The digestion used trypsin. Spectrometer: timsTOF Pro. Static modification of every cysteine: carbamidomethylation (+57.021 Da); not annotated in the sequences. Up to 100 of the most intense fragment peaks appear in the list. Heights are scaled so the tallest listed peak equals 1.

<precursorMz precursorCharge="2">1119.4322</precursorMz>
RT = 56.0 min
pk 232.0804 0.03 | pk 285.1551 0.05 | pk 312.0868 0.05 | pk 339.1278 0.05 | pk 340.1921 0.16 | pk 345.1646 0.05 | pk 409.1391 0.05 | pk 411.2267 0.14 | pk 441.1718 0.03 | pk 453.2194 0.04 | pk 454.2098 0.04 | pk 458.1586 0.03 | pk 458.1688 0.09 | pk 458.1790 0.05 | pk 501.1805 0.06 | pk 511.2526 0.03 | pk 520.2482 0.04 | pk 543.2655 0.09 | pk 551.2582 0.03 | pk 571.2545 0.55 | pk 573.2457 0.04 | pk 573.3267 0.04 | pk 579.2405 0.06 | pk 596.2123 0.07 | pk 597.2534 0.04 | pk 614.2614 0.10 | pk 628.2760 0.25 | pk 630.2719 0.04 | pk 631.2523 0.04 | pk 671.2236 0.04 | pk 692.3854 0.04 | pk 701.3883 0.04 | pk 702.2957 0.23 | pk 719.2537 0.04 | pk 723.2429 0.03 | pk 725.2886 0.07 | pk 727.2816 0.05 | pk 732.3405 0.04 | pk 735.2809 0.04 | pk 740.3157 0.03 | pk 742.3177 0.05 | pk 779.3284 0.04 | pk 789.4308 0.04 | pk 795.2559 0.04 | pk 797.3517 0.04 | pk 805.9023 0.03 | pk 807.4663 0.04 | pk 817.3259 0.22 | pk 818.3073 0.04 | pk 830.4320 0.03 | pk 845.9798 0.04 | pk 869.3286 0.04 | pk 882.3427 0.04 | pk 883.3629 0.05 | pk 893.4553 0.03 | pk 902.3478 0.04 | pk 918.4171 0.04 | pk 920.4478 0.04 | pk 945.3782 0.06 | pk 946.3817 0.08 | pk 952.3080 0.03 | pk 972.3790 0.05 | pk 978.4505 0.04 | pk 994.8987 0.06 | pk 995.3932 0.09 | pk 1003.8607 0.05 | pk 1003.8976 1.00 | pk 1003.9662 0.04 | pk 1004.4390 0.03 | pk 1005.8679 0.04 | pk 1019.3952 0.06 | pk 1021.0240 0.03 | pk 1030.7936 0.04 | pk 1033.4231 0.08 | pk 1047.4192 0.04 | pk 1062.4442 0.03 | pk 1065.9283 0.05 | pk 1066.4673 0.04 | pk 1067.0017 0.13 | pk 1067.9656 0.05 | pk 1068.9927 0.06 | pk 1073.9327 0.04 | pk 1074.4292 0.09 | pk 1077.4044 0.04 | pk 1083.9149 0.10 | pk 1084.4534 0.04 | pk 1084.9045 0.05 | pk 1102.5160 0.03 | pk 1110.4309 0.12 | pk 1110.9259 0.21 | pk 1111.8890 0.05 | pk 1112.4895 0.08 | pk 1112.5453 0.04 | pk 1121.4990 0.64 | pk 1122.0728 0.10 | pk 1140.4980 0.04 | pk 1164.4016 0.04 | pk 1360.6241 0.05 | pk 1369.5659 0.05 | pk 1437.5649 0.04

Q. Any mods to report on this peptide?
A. No reportable modification.

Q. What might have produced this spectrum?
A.
1. ACPELGNCDFEQDMCTYK (prob. 99%)

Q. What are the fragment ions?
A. LGN internal (285.1551) | y3 (411.2267) | b4 (458.1688) | PELGN internal (511.2526) | b5 (571.2545) | b6 (628.2760) | y5 (702.2957) | b7-NH3 (725.2886) | b7 (742.3177) | y6 (817.3259) | y14-NH3 2+ (882.3427) | b8 (902.3478) | y7 (945.3782) | y16-H2O 2+ (994.8987) | y16-NH3 2+ (995.3932) | y16 2+ (1003.8976) | y8 (1074.4292) | y17 2+ (1083.9149) | precursor-H2O 2+ (1110.4309) | precursor-NH3 2+ (1110.9259)

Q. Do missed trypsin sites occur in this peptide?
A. Count: 0.